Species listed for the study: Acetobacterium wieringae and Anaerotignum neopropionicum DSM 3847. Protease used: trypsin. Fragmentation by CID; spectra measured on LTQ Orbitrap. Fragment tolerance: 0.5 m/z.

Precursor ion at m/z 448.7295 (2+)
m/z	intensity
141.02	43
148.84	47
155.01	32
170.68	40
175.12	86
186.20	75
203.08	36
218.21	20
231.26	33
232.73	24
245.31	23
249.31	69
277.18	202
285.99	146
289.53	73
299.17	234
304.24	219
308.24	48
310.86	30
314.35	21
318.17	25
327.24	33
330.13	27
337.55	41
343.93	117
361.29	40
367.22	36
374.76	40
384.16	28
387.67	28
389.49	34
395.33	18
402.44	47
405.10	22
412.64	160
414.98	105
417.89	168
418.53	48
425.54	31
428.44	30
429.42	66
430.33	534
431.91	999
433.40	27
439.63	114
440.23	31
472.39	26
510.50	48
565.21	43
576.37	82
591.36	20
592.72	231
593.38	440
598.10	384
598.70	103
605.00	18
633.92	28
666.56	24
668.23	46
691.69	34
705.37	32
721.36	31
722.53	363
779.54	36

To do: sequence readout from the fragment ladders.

The precursor's neutral mass is 895.444 Da, given m/z 448.7295 and charge 2+.

Take water plus a proton (19.018) as the start and read the y series from the C-terminus:
y ion 175.12: +156.10 = a gap that may be R, or G + V (this step gives no order)
y ion 304.24: +129.12 = E
y ion 598.10: +293.86 = a gap that may be F + F, or F + M(+15.99), or M + Y, or M(+15.99) + M(+15.99) (this step gives no order)
MH+ - last y ion: 298.35 = unidentified residues

b series, reading in from the N-terminus, initial value a proton (1.007):
b ion 299.17: +298.16 = unidentified residues
b ion 593.38: +294.21 = a gap that may be F + F, or F + M(+15.99), or M + Y, or M(+15.99) + M(+15.99) (this step gives no order)
b ion 722.53: +129.15 = E
b ion 779.54: +57.01 = G
Subtracting water and the last b ion from MH+: 98.90 = V

Combined: {298.16}{294.21}EGV. These steps give only the mass of each gap.

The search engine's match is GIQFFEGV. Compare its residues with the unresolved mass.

- GIQ: calculated 298.164, observed 298.16
- FF: calculated 294.137, observed 294.21
The peptide's calculated mass is 895.444 Da.

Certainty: probable, 95%
Fragment annotation:
mz,ion
593.38,b5
598.10,y5
722.53,b6
299.17,b3
304.24,y3
439.63,precursor-18(2+)
175.12,y2
576.37,b5-17
779.54,b7
705.37,b6-17